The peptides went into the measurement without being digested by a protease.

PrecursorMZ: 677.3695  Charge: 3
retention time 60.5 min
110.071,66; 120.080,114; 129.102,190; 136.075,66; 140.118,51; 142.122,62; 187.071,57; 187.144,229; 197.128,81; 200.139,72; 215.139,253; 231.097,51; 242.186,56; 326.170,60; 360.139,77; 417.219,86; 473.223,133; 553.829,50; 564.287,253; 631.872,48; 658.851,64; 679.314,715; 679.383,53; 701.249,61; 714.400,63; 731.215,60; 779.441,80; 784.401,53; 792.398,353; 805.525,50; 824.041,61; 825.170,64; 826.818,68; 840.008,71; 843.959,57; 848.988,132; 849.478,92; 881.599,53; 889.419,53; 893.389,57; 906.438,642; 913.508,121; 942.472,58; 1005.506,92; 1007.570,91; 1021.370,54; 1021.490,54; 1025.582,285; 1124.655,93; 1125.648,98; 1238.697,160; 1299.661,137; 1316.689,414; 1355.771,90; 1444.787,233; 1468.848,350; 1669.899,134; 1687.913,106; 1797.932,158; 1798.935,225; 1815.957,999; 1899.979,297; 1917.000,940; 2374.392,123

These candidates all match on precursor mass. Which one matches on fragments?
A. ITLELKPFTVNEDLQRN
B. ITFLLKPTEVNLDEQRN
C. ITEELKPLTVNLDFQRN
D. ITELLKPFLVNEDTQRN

Answer: C

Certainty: confident, 99%
What each peak is: 120.080 Imm-F, 187.144 a2, 197.128 b2-H2O, 215.139 b2, 231.097 internal-TE, 242.186 internal-LK, 326.170 b3-H2O, 360.139 internal-TEE, 417.219 y3, 473.223 b4, 553.829 b10-H2O^2, 564.287 y4, 658.851 y11^2, 679.314 y5, 714.400 b6, 779.441 y13^2, 792.398 y6, 843.959 y14^2, 889.419 y7-NH3, 906.438 y7, 1005.506 y8, 1007.570 b9-H2O, 1025.582 b9, 1124.655 b10, 1238.697 b11, 1299.661 y11-NH3, 1316.689 y11, 1444.787 y12, 1669.899 y14-NH3, 1797.932 y15-H2O, 1798.935 y15-NH3, 1815.957 y15, 1899.979 y16-NH3, 1917.000 y16